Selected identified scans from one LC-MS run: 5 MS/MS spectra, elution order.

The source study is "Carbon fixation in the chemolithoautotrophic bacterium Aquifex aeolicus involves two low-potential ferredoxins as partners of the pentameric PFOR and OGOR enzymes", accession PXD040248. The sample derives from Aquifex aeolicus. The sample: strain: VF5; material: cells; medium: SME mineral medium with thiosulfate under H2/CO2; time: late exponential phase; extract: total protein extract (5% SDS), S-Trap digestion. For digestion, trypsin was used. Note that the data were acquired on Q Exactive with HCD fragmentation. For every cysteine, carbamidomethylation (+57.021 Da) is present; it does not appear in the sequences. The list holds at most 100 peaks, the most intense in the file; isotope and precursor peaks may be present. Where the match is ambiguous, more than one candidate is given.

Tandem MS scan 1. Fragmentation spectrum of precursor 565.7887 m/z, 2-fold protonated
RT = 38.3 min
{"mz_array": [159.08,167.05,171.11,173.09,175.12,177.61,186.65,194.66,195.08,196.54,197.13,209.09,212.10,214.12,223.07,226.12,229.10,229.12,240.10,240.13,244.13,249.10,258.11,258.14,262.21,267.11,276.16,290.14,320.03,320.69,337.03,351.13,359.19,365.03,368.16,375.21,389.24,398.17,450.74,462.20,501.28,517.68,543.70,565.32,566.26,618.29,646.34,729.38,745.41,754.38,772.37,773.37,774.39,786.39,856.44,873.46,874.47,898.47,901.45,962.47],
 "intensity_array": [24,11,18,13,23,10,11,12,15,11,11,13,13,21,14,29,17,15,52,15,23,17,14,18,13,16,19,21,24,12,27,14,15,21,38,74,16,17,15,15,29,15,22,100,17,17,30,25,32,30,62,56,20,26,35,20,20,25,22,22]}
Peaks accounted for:
y2	276.16
y3	389.24
y5	646.34
y6	745.41
y7	873.46
b2	258.11
y2-H2O	258.14
y7-NH3	856.44
b2-H2O	240.10
b3-H2O	368.16
y7 M+1	874.47
What it could be: {"EQQVQELEK": "confident, 99%"}
Molecular formula: C47H79N13O19 | Theoretical neutral mass: 1129.5615 Da | Share of listed intensity explained: 21% | Bonds covered: 5 of 8 | Species: Aquifex aeolicus | Termini: one end was not made by the enzyme

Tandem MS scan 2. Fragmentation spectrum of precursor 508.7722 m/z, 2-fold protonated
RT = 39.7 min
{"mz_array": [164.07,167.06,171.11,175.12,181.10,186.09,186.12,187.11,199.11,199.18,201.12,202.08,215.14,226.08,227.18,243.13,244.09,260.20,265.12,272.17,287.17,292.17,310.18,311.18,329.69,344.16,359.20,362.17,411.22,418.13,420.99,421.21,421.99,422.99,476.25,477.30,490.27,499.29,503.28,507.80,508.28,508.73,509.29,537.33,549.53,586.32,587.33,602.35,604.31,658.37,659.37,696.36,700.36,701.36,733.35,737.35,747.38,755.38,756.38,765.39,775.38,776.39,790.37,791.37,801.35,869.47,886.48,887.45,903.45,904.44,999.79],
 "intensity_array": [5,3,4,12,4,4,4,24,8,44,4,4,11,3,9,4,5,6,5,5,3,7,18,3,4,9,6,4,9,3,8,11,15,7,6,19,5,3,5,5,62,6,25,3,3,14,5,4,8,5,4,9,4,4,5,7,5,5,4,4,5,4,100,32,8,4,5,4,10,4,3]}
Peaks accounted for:
y1	175.12
y4	476.25
y5	604.31
y6	733.35
y7	790.37
y8	903.45
b2	227.18
b7-NH3	696.36
a2	199.18
y7 M+1	791.37
What it could be: {"LIGEQTAER": "confident, 99%"}
Molecular formula: C42H73N13O16 | Theoretical neutral mass: 1015.5298 Da | Share of listed intensity explained: 34% | Bonds covered: 6 of 8 | Species: Aquifex aeolicus | Termini: one end was not made by the enzyme

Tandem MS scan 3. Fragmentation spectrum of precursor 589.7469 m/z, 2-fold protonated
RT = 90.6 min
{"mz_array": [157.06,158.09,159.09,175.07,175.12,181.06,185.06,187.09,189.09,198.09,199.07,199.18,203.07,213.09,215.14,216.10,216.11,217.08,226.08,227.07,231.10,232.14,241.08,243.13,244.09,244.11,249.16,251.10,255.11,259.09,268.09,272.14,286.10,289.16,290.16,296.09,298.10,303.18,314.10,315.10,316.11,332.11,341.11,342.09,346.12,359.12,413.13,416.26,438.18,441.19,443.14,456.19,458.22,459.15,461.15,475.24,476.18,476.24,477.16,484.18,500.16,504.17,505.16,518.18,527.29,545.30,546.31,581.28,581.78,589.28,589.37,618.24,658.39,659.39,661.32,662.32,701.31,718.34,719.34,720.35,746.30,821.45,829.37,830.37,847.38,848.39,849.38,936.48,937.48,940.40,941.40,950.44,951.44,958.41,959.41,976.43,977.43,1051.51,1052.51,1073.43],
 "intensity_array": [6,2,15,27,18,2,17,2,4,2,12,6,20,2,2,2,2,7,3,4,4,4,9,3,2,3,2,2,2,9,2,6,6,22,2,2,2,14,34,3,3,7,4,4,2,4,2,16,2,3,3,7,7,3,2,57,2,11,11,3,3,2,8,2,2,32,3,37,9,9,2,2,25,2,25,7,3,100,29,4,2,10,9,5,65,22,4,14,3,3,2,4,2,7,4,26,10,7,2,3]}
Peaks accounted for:
y1	175.12
y2	289.16
y3	475.24
y4	661.32
y5	718.34
y6	847.38
y7	976.43
b2	203.07
b3	332.11
b4	461.15
b5	518.18
y1-NH3	158.09
y2-NH3	272.14
y3-NH3	458.22
y5-NH3	701.31
y6-H2O	829.37
y7-H2O	958.41
b2-H2O	185.06
b3-H2O	314.10
b4-H2O	443.14
b5-H2O	500.16
a2	175.07
internal SE-CO	189.09
internal SE-H2O	199.07
internal GW-CO	216.11
internal SE	217.08
internal EE-CO	231.10
internal EE-H2O	241.08
internal GW	244.11
internal EE	259.09
internal EEG-H2O	298.10
internal EEG	316.11
internal SEE	346.12
Imm-W	159.09
y2 M+1	290.16
b3-H2O M+1	315.10
y3 M+1	476.24
y4 M+1	662.32
y5 M+1	719.34
y5 M+2	720.35
y6-H2O M+1	830.37
y6 M+1	848.39
y6 M+2	849.38
y7-H2O M+1	959.41
y7 M+1	977.43
What it could be: {"DSEEGWWNR": "confident, 99%"}
Molecular formula: C51H67N15O18 | Theoretical neutral mass: 1177.4789 Da | Share of listed intensity explained: 67% | Bonds covered: 7 of 8 | Species: Aquifex aeolicus | Termini: one end was not made by the enzyme

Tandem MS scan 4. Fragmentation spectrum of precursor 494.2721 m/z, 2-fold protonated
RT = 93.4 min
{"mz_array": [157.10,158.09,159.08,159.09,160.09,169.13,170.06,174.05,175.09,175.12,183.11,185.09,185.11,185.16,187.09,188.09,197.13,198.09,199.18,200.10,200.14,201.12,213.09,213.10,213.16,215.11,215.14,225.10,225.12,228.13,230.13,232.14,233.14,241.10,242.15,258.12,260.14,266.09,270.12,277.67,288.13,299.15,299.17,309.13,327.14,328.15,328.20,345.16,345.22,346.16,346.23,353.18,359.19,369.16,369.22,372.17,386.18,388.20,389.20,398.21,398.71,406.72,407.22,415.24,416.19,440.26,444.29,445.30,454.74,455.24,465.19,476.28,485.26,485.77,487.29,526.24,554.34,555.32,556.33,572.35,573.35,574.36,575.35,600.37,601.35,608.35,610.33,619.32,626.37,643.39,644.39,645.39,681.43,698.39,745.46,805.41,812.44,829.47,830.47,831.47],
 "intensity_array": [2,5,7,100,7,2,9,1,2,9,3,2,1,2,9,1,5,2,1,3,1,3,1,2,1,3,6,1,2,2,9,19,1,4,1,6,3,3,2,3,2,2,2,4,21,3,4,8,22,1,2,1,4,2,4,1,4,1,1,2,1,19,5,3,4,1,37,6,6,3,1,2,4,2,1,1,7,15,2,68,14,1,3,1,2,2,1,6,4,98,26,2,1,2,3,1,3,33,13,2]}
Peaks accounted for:
y1	175.12
y2	232.14
y3	345.22
y4	444.29
y5	572.35
y6	643.39
y7	829.47
y7++	415.24
b2	159.08
b3	345.16
b4	416.19
y1-NH3	158.09
y2-NH3	215.11
y3-NH3	328.20
y5-NH3	555.32
y6-NH3	626.37
y7-NH3	812.44
y7-NH3++	406.72
b3-H2O	327.14
b5-H2O	526.24
a4	388.20
p-H2O++	485.26
internal VL-CO	185.16
internal AQ	200.10
internal QV-CO	200.14
internal VL	213.16
internal QV	228.13
internal WA-CO	230.13
internal WA	258.12
internal TW-CO	260.14
internal TW-H2O	270.12
internal TW	288.13
internal AQV	299.17
internal WAQ	386.18
Imm-W	159.09
Imm-W M+1	160.09
y2 M+1	233.14
b3-H2O M+1	328.15
b3 M+1	346.16
y3 M+1	346.23
y7-NH3++ M+1	407.22
y4 M+1	445.30
p-H2O++ M+1	485.77
y5-NH3 M+1	556.33
y5 M+1	573.35
y5 M+2	574.36
y6 M+1	644.39
y6 M+2	645.39
y7 M+1	830.47
y7 M+2	831.47
What it could be: {"GTWAQVLGR": "confident, 99%"}
Molecular formula: C44H70N14O12 | Theoretical neutral mass: 986.5298 Da | Share of listed intensity explained: 82% | Bonds covered: 7 of 8 | Species: Aquifex aeolicus | Termini: one end was not made by the enzyme

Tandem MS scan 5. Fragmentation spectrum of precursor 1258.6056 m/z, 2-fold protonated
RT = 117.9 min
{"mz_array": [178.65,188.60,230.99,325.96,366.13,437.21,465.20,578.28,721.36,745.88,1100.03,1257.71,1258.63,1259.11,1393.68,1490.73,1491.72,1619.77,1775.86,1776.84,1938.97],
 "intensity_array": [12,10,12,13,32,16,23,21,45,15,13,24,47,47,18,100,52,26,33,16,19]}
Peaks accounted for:
y6	721.36
y12	1393.68
y13	1490.73
y13++	745.88
y14	1619.77
y16	1775.86
b3	366.13
b4	465.20
b5	578.28
a4	437.21
What it could be: {"SYDVLYGVEPGVCEVKPGQEYK": "fairly confident, 90%"}
Molecular formula: C113H170N26O37S | Theoretical neutral mass: 2515.1941 Da | Share of listed intensity explained: 55% | Bonds covered: 8 of 21 | Species: Aquifex aeolicus | Termini: one end was not made by the enzyme